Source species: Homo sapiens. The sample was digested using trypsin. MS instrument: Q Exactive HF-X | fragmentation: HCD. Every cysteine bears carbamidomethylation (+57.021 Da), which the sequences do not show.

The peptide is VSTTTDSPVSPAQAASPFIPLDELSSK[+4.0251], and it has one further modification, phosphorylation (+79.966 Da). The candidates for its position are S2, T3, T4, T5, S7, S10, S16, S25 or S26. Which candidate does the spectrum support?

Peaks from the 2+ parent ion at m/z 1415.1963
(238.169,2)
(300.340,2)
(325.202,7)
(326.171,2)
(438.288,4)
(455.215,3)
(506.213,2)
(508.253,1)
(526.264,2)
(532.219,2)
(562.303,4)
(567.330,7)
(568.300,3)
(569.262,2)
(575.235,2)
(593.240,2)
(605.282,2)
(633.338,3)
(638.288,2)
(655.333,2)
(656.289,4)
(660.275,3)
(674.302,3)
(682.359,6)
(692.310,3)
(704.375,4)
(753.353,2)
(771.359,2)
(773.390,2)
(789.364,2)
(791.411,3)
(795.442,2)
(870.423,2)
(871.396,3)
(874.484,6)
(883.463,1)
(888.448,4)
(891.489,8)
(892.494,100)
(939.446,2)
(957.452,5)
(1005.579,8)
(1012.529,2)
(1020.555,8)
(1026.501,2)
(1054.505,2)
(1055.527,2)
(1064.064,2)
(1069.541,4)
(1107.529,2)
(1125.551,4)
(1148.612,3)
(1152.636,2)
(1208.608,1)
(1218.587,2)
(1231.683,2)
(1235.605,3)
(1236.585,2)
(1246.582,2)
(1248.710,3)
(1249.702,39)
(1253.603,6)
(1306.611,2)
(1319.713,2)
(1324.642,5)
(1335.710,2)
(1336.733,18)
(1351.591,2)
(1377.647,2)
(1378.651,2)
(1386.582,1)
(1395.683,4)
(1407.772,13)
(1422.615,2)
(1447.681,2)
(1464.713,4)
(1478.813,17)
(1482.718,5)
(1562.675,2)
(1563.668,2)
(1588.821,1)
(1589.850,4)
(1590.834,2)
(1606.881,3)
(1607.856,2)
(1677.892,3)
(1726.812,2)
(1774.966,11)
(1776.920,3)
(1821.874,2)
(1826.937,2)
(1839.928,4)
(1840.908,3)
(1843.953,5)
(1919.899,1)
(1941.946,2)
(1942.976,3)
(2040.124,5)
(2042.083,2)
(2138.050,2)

The observation of b7 at 692.310, b9 at 888.448 and y20(2+) at 1069.541 is consistent with S10 and inconsistent with S7. The evidence from b7 at 692.310, b9 at 888.448 and y20(2+) at 1069.541 fits S10 and not T5. The signal assigned to b7 at 692.310, b9 at 888.448 and y20(2+) at 1069.541 is compatible with S10 and not with T4. The modification is located at S10, i.e. VSTTTDSPVS[+79.9663]PAQAASPFIPLDELSSK[+4.0251].

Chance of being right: 99%
Marked peaks:
238.169  y2
325.202  y3
438.288  y4
567.330  y5
682.359  y6
795.442  y7
892.494  y8
1005.579  y9
1152.636  y10
1249.702  y11
1336.733  y12
1407.772  y13
1478.813  y14
1606.881  y15
1677.892  y16
1774.966  y17
1941.946  y18
2138.050  y20
1069.541  y20(2+)
605.282  b6
692.310  b7
789.364  b8
888.448  b9
1351.591  b13
1422.615  b14
874.484  y8-H2O
1231.683  y11-H2O
1319.713  y12-NH3
1589.850  y15-NH3
1843.953  y18-H3PO4
2040.124  y20-H3PO4
1020.555  y20-H3PO4(2+)
1064.064  y21-H3PO4(2+)
674.302  b7-H2O
771.359  b8-H2O
870.423  b9-H2O
957.452  b10-H3PO4
1054.505  b11-H3PO4
1125.551  b12-H3PO4
1253.603  b13-H3PO4
1324.642  b14-H3PO4
1395.683  b15-H3PO4
1482.718  b16-H3PO4
1562.675  b16-H2O
1563.668  b16-NH3
1726.812  b18-H3PO4
1839.928  b19-H3PO4
1919.899  b19-H2O
326.171  int PLD
455.215  int PLDE
526.264  int PAQAAS
532.219  int PVS[+79.9663]PA
568.300  int PLDEL
655.333  int PLDELS
660.275  int PVS[+79.9663]PAQ